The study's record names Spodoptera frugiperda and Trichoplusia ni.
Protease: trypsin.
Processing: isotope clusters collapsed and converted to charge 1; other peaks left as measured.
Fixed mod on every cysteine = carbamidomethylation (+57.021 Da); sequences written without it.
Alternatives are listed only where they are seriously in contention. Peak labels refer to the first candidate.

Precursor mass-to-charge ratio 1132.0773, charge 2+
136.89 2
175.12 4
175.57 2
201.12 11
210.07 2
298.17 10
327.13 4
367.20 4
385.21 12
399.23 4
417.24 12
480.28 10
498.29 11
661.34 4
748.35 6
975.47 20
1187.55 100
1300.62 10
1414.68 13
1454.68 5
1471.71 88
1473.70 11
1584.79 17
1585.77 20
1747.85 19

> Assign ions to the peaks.
175.12 (y1 +R) | 417.24 (y3 +EL) | 748.35 (y6 +SED) | 975.47 (y8 +NI) | 1187.55 (y10 +PD) | 1300.62 (y11 +L) | 1414.68 (y12 +N) | 1471.71 (y13 +G) | 1584.79 (y14 +I) | 1747.85 (y15 +Y) | 201.12 (b2 +TV) | 1454.68 (y13-NH3) | 385.21 (b4-H2O) | 498.29 (b5-H2O) | 327.13 (internal PDN)

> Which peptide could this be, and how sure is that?
TVTTLYIGNLPDNISEDELR
Estimated confidence: 99%